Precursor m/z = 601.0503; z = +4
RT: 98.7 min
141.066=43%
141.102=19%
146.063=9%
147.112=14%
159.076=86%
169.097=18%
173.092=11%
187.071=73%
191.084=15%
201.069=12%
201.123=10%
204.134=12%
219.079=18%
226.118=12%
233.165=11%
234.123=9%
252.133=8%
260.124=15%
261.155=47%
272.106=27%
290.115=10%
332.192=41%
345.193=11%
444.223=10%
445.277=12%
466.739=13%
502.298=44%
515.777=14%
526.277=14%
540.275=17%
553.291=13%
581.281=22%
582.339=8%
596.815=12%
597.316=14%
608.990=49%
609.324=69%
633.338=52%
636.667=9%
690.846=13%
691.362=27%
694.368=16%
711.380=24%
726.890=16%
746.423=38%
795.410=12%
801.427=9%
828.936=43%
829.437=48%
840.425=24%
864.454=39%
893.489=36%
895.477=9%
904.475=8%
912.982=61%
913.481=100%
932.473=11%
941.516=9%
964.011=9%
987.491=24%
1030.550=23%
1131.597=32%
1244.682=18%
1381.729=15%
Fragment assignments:
  141.102 int. PA-CO
  147.112 y1
  159.076 a2
  169.097 int. PA
  173.092 int. AT
  187.071 b2
  191.084 int. MS-CO
  201.069 int. MS-H2O
  204.134 y2
  219.079 int. MS
  226.118 int. PAG
  260.124 int. SAT
  261.155 y3
  290.115 a3
  332.192 y4
  444.223 int. PAGFA
  445.277 y5
  502.298 y6
  515.777 y10^2
  581.281 int. PAGFAH
  608.990 y18^3
  609.324 y18^3 isotope
  633.338 y7
  726.890 y14^2
  746.423 y8
  828.936 y16^2
  829.437 y16^2 isotope
  864.454 y17^2
  893.489 y9
  904.475 y18-NH3^2
  912.982 y18^2
  913.481 y18^2 isotope
  1030.550 y10
  1131.597 y11
  1244.682 y12
  1381.729 y13
Rank 1: GEMSATPAGFAHLTHFLMGLAGGK - 99%
Mods: none
Formula: C107H165N29O30S2
Matched intensity: 73%
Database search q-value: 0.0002
Species: Rattus norvegicus
Precursor neutral mass: 2400.172 Da
Residues whose order the peaks leave open: G1-E2, M3-T6, G9-F10

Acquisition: The sample was prepared from Rattus norvegicus. The peptides result from digestion with trypsin. These are HCD spectra acquired on Q Exactive.